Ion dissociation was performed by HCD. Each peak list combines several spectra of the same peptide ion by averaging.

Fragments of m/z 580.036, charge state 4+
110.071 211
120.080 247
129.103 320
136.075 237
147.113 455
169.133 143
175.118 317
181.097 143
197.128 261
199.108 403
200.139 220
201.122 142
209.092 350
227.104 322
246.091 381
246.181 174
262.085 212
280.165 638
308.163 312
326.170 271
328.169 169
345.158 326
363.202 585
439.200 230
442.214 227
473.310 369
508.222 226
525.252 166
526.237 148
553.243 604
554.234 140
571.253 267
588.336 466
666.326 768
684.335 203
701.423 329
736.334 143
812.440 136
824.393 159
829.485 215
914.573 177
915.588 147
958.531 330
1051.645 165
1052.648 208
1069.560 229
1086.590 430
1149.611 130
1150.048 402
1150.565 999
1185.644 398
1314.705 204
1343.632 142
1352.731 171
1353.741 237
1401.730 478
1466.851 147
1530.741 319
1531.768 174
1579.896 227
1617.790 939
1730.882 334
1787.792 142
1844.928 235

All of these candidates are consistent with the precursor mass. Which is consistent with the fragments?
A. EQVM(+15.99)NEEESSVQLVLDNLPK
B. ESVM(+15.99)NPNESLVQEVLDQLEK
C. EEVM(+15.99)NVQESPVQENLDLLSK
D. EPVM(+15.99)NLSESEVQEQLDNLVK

Option D: EPVM(+15.99)NLSESEVQEQLDNLVK. b and y ion matches: 1 for A, 1 for B, 1 for C and 17 for D.

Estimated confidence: 99%
Peaks accounted for: [(129.103, "y1-H2O"), (147.113, "y1"), (169.133, "PV-CO internal"), (197.128, "PV internal"), (199.108, "a2"), (201.122, "LS internal"), (209.092, "b2-H2O"), (227.104, "b2"), (246.181, "y2"), (262.085, "M(+15.99)N internal"), (308.163, "b3-H2O"), (326.170, "b3"), (473.310, "y4"), (588.336, "y5"), (701.423, "y6"), (812.440, "y7-NH3"), (829.485, "y7"), (958.531, "y8"), (1069.560, "y9-NH3"), (1086.590, "y9"), (1185.644, "y10"), (1314.705, "y11"), (1401.730, "y12"), (1530.741, "y13"), (1531.768, "y13 M+1"), (1617.790, "y14"), (1730.882, "y15"), (1844.928, "y16")]